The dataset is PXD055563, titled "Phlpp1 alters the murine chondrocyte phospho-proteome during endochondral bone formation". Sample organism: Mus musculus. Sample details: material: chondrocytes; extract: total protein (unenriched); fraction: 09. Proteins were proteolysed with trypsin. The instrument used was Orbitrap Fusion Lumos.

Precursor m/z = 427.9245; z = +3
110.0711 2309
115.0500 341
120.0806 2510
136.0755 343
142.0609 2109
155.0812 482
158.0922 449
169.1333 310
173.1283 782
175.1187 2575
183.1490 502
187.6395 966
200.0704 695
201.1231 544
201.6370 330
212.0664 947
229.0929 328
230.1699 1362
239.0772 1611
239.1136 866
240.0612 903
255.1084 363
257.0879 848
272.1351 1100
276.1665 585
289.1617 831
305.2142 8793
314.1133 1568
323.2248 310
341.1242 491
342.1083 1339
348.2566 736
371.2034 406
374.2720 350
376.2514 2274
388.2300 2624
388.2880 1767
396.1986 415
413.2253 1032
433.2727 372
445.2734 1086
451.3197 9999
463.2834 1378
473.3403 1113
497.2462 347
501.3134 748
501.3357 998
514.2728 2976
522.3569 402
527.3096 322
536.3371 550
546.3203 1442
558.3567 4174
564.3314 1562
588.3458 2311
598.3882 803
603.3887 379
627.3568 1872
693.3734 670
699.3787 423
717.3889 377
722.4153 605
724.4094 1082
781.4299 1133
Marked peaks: 175.1187 (y1 +R); 276.1665 (y2 +T); 413.2253 (y3 +H); 514.2728 (y4 +T); 627.3568 (y5 +L); 724.4094 (y6 +P); 781.4299 (y7 +G); 501.3357 (b2 +(tmtpro)-PV); 558.3567 (b3 +G); 158.0922 (y1-17); 396.1986 (y3-17); 497.2462 (y4-17); 374.2720 (a1); 473.3403 (a2); 110.0711 (immonium H); 305.2142 (tag ion)
Likeliest peptide: (tmtpro)-PVGPLTHTR
Estimated confidence: almost certain
Modified residues: a TMTpro tag on the N-terminus | Chemical formula: C51[13C]7H97N15[15N]2O15 | Precursor error: -0.7 ppm | Explained intensity: 36% | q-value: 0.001 | Source protein: SH3 domain-containing kinase-binding protein 1 (Sh3kbp1, Q8R550) | Residues: 469-477 | Species: Mus musculus | Residues the ladder does not order: P1-V2